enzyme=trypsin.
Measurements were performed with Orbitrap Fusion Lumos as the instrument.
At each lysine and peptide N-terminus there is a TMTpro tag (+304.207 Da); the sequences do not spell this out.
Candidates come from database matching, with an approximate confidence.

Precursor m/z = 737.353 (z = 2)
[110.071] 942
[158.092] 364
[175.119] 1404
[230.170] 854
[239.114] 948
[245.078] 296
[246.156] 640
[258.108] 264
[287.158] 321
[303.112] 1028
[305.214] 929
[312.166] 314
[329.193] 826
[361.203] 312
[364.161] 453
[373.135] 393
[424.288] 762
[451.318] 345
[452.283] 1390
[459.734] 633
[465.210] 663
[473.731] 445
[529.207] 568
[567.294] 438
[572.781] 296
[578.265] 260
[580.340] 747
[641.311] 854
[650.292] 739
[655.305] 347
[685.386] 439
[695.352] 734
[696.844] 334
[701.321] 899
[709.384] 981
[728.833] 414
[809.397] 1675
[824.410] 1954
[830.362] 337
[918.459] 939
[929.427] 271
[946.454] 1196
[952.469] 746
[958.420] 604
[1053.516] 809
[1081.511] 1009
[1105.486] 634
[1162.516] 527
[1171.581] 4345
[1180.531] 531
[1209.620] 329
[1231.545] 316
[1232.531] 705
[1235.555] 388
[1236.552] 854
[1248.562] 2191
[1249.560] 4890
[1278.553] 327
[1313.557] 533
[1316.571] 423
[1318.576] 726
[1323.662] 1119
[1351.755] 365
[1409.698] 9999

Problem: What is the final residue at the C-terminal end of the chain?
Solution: R = arginine.

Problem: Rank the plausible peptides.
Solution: FQEDQEM[+15.9949]AR (0.99)

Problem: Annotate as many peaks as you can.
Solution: 824.41 (b4+), 175.12 (y1+), 452.28 (b1+), 1081.51 (b6+), 709.38 (b3+), 305.21 (intact tag), 701.32 (y6-CH4SO+), 329.19 (y3-CH4SO+), 1053.52 (a6+), 424.29 (a1+), 580.34 (b2+), 952.47 (b5+), 650.29 (y5+), 246.16 (y2+), 958.42 (y8-CH4SO+), 728.83 (precursor-NH3++), 158.09 (y1-NH3+), 830.36 (y7-CH4SO+)

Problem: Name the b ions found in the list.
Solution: b1, b2, b3, b4, b5 and b6.

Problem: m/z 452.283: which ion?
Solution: m/z 452.283 corresponds to b1+, i.e. the first residue (F), charge 1+.

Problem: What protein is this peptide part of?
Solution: Ribosome quality control complex subunit TCF25 (Tcf25, Q8R3L2), residues 298 to 306.